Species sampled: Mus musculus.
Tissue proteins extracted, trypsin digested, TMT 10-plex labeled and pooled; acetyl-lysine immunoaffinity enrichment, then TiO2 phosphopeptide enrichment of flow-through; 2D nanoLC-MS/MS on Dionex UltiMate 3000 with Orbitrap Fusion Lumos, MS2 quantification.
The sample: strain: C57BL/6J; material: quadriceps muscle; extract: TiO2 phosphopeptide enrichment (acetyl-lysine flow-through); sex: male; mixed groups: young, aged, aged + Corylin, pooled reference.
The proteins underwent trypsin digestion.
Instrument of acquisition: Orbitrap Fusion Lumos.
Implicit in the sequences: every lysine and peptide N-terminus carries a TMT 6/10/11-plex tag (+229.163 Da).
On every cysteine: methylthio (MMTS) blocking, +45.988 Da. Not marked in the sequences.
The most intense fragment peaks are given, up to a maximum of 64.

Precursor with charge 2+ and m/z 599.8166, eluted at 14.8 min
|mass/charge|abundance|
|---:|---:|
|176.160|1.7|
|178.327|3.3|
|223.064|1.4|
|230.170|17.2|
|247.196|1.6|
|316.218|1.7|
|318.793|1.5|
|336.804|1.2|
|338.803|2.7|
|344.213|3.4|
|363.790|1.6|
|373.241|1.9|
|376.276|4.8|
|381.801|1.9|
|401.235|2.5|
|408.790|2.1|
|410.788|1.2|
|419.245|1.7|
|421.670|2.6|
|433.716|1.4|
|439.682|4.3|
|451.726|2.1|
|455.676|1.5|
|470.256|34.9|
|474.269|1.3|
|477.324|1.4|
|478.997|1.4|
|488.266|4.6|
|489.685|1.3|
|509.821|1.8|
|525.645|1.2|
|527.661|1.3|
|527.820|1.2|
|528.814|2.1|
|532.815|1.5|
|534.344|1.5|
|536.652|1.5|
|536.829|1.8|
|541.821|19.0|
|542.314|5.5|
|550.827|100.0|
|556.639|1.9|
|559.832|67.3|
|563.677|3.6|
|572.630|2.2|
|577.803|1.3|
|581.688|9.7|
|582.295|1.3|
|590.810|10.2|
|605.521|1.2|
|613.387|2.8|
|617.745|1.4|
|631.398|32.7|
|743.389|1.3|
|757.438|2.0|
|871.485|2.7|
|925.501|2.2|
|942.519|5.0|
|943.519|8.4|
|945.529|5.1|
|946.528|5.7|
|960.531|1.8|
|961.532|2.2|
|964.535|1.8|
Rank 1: NGS[Phospho]PGTK
Confidence: 0.99
Not ruled out: none
Modified residues: phosphorylation on S3
Elemental formula: C42[13C]8H86N11[15N]2O18P
Error: +2.2 ppm
Cleavages seen: 6 of 6
Source protein: Microtubule-associated protein tau (Mapt, P10637)
Location: 422-428
Taxon: Mus musculus
Measured neutral mass: 1197.619 Da
Residues the ladder does not order: none
Peak annotations: tag ion 230.170, a1 316.218, b1 344.213, a2 373.241, y1 376.276, b2 401.235, b3-H3PO4 470.256, y2 477.324, y3 534.344, precursor-H3PO4++ 550.827, precursor-H2O++ 590.810, y4-H2O 613.387, y4 631.398, y6-H3PO4 757.438